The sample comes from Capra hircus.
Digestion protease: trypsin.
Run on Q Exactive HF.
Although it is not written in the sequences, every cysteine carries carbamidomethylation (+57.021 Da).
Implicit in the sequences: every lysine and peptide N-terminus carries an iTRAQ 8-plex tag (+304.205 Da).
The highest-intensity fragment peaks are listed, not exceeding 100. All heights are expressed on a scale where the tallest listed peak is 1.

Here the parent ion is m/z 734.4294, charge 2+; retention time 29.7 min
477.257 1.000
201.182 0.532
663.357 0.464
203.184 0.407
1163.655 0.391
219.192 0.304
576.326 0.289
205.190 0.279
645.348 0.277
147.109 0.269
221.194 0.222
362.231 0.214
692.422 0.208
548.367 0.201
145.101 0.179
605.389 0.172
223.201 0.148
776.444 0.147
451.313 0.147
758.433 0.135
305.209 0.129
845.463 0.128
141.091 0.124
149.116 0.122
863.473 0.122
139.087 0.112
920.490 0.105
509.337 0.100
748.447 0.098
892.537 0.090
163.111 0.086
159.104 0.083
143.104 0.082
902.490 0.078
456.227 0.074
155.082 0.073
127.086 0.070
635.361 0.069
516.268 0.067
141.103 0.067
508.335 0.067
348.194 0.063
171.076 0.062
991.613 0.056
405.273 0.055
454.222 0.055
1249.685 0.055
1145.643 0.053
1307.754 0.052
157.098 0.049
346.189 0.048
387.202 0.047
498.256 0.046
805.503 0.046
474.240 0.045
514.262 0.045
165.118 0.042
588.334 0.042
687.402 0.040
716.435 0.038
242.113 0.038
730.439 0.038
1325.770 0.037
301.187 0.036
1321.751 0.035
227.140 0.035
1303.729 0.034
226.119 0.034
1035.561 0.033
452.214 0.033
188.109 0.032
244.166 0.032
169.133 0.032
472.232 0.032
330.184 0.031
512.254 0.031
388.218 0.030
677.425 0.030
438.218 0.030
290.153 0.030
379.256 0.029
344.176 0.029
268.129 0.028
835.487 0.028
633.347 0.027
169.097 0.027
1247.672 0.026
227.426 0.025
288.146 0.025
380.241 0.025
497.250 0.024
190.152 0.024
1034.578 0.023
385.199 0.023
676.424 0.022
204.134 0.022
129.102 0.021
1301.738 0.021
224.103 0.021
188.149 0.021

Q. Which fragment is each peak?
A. 451.31 (y1+), 548.37 (y2+), 605.39 (y3+), 692.42 (y4+), 805.50 (y5+), 892.54 (y6+), 991.61 (y7+), 362.23 (b1+), 477.26 (b2+), 576.33 (b3+), 663.36 (b4+), 776.44 (b5+), 863.47 (b6+), 920.49 (b7+), 645.35 (b4-H2O+), 758.43 (b5-H2O+), 845.46 (b6-H2O+), 902.49 (b7-H2O+), 635.36 (a4+), 748.45 (a5+), 224.10 (int(SGP-H2O)), 242.11 (int(SGP)), 305.21 (tag ion)

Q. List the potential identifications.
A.
#1 GDVSISGPK	0.99

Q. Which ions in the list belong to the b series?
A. b1, b2, b3, b4, b5, b6 and b7.

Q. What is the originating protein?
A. AHNAK nucleoprotein (AHNAK, A0A452EQJ4), residues 588 to 596 (other genes whose proteins hold it: 1).